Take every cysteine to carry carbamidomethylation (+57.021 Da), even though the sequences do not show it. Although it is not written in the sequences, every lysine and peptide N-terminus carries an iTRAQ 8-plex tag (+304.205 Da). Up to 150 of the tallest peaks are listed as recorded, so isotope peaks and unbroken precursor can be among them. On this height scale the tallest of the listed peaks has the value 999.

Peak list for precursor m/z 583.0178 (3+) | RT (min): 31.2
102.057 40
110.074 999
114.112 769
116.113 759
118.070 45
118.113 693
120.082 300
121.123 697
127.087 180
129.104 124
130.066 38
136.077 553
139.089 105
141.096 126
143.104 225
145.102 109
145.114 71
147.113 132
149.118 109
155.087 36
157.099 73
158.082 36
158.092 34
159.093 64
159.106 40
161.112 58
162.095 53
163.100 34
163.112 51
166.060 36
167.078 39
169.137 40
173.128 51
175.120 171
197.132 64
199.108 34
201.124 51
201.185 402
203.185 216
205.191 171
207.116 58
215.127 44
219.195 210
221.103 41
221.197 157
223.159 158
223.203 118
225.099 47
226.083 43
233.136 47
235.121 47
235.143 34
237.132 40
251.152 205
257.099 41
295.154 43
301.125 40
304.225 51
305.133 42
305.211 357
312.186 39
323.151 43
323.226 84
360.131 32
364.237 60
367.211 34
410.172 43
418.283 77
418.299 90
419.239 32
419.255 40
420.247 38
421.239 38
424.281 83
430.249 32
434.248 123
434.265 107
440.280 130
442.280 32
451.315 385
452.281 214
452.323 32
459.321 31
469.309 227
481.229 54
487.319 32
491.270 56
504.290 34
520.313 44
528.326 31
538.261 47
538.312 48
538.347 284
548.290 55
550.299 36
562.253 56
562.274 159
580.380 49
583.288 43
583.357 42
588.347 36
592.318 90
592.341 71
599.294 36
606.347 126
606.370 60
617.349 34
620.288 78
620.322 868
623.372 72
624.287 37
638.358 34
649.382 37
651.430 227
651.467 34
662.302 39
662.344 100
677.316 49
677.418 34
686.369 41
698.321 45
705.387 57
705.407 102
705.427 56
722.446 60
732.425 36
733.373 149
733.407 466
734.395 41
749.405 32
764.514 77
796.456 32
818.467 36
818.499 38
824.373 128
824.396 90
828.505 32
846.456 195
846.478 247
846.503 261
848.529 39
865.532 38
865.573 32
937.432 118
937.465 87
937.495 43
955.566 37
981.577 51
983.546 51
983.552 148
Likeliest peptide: EGEIIHLISK (90%)
PTMs: only the fixed ones
Error: -10.6 ppm
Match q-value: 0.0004
Protein: CD2 associated protein (CD2AP, A0ABI7XTI8)
Taxon: Felis catus
Measured neutral mass: 1746.032 Da
Annotated peaks: 110.074 is immonium H, 114.112 is tag reporter, 116.113 is tag reporter, 118.113 is tag reporter, 305.211 is tag ion, 434.248 is b1, 442.280 is y5-H2O++, 451.315 is y1, 491.270 is b2, 538.347 is y2, 592.318 is a3, 620.322 is b3, 651.430 is y3, 705.407 is a4, 733.407 is b4, 764.514 is y4, 846.478 is b5, 983.546 is b6

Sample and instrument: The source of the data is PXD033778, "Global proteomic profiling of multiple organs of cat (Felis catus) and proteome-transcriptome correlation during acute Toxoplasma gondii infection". Source species: Felis catus. Proteins were cut into peptides with trypsin. Tandem mass spectra were obtained on TripleTOF 5600.